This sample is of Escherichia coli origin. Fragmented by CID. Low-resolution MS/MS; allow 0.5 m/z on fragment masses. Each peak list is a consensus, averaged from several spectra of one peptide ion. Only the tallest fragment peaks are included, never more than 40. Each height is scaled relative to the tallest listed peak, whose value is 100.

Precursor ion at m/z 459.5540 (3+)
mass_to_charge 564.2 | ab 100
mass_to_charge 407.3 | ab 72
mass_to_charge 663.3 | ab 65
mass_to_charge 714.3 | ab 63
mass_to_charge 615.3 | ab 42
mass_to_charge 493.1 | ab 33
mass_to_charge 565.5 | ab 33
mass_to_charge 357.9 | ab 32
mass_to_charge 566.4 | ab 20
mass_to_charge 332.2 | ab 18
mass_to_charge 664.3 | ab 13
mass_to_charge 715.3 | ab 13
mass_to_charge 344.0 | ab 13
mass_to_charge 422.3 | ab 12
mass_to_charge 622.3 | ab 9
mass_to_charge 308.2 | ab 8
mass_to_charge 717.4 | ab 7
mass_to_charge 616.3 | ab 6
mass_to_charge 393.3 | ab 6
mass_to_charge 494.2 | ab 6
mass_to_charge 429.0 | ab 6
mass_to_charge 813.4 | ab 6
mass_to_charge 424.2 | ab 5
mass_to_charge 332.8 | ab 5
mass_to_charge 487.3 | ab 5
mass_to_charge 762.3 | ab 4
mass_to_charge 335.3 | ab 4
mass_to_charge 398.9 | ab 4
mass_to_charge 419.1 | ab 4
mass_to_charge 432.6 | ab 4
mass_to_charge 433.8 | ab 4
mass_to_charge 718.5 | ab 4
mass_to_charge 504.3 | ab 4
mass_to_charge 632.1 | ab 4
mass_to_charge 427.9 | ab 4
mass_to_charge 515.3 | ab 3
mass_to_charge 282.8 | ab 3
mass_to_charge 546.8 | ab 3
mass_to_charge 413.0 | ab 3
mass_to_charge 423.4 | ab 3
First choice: TQEQQVVAAC(cam)DK - near certain
Modified residues: carbamidomethylation on C10; Monoisotopic mass: 1375.6402 Da; Protein's organism: Escherichia coli
Assigned peaks: y(3) at 422.3; y(4) at 493.1; y(5) at 564.2; y(6) at 663.3; y(6)(2+) at 332.2; y(7) at 762.3; b(4) at 487.3; b(5) at 615.3; b(6) at 714.3; b(6)(2+) at 357.9; b(7) at 813.4; b(7)(2+) at 407.3; y(3) M+1 at 423.4; y(4) M+1 at 494.2; b(5) M+1 at 616.3; y(6) M+1 at 664.3; b(6) M+1 at 715.3